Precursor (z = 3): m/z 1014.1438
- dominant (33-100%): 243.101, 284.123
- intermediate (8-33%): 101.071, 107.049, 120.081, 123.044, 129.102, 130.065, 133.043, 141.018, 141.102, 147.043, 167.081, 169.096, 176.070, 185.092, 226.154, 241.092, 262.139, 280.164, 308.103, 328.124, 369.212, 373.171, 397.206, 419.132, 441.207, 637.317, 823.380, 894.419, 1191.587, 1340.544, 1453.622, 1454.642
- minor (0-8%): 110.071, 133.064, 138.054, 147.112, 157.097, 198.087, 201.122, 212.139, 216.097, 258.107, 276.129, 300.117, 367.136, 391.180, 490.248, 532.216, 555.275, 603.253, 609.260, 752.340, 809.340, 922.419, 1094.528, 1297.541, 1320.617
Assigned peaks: 284.123 int(PAD); 1191.587 y11; 369.212 int(PSIA); 894.419 y8; 1340.544 b11; 397.206 int(IPAD); 120.081 imm F; 419.132 b3; 373.171 y3-H2O; 637.317 y5; 823.380 y7; 1453.622 b12; 241.092 b2-H2O; 262.139 y2; 129.102 y1-H2O; 101.071 imm Q; 133.043 imm C(cam); 147.112 y1; 752.340 y6; 391.180 y3; 258.107 int(AAD); 1094.528 y10; 603.253 b5; 110.071 imm H; 532.216 b4; 555.275 int(PSIAAD); 367.136 int(HDN); 490.248 y4
Best hit: (carb)-SQC(cam)LAEIEHDNIPADLPSIAADFVEDK
Est. probability: 0.90
Modifications: carbamylation on the N-terminus and carbamidomethylation on C3 | Formula: C130H202N34O48S | Theoretical neutral mass: 3039.4131 Da | Intensity explained: 53% | Backbone bonds with an ion: 15 of 26 | Protein: Albumin (Alb, P02770) | Location: 311-337 | Order not fixed by the main ion series: S1-C3, E6-N11, P13-L16, S18-I19

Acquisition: Taxon: Rattus norvegicus. Digested with trypsin.